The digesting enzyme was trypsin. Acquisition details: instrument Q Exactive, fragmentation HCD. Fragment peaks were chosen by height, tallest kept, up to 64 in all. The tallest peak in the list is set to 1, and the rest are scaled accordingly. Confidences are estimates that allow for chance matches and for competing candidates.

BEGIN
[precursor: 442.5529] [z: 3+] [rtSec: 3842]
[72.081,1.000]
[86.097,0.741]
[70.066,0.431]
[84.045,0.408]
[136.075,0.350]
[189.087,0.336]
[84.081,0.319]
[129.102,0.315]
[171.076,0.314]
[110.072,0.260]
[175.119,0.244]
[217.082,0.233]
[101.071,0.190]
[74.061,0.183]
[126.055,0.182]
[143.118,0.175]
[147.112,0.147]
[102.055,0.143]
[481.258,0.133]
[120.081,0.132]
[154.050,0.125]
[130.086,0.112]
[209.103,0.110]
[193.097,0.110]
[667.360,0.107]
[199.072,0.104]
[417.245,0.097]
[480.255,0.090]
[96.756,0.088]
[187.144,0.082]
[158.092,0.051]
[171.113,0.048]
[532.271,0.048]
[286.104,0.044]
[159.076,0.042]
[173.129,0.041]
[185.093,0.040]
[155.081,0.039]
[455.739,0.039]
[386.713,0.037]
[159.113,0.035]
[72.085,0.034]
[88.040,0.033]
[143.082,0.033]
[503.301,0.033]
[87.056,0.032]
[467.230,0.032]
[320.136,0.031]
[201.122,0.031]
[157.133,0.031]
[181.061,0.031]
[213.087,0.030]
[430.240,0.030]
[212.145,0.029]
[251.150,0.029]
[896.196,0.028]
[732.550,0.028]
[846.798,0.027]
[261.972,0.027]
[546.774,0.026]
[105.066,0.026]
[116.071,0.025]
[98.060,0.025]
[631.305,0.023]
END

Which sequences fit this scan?
ESQAHLQDLER
Confidence: strong

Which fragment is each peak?
  84.045 Imm-E-H2O
  86.097 Imm-L/I
  88.040 Imm-D
  101.071 Imm-Q
  102.055 a1
  110.072 Imm-H
  158.092 y1-NH3
  175.119 y1
  189.087 a2
  199.072 b2-H2O
  217.082 b2
  417.245 y3
  455.739 y7²⁺
  532.271 y4
  546.774 y9-NH3²⁺

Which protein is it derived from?
Dynactin subunit 1 (TRIADDRAFT_61755, B3SBW0, Trichoplax adhaerens), residues 897 to 907.